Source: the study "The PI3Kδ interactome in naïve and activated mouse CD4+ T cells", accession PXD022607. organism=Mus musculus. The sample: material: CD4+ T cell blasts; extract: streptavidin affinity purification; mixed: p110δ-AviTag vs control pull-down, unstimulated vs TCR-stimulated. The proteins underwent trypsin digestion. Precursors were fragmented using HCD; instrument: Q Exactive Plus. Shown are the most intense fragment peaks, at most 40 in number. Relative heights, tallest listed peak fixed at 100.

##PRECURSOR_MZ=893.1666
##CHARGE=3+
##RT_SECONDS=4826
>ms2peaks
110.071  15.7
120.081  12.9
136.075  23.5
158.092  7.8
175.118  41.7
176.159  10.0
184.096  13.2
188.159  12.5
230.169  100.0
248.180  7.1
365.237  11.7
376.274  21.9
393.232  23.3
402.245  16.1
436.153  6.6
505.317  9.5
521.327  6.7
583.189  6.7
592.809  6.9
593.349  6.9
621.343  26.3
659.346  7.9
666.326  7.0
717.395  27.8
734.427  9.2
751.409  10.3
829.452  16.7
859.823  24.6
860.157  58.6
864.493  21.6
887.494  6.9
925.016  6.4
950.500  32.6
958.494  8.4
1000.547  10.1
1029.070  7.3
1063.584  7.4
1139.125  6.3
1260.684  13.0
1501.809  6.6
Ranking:
  [TMT6plex]-YK[Succinyl]ITDIIGK[TMT6plex]EEGLGAENLR (90%)
PTMs: a TMT 6/10/11-plex tag on the N-terminus, succinylation on K2 and a TMT 6/10/11-plex tag on K9; Chemical formula: C113[13C]8H199N27[15N]2O38; Precursor error: +1.5 ppm; Bonds covered: 11 of 18; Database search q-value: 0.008; From protein: Acetyl-CoA carboxylase 1 (Acaca, Q5SWU9); Residues the ladder does not order: T4-D5, G8-E10, G12-L13, G14-E16, N17-L18
Peak assignments: imm(Y) at 136.08 | y1-NH3 at 158.09 | y1 at 175.12 | intact tag at 230.17 | a1 at 365.24 | b1 at 393.23 | y3 at 402.25 | a2 at 593.35 | b2 at 621.34 | y6 at 659.35 | b3-NH3 at 717.40 | b3 at 734.43 | y12(2+) at 751.41 | y8 at 829.45 | y14(2+) at 864.49 | parent-NH3(3+) at 887.49 | b11(2+) at 925.02 | b5 at 950.50 | y9 at 958.49 | y17(2+) at 1029.07 | b6 at 1063.58 | y12 at 1501.81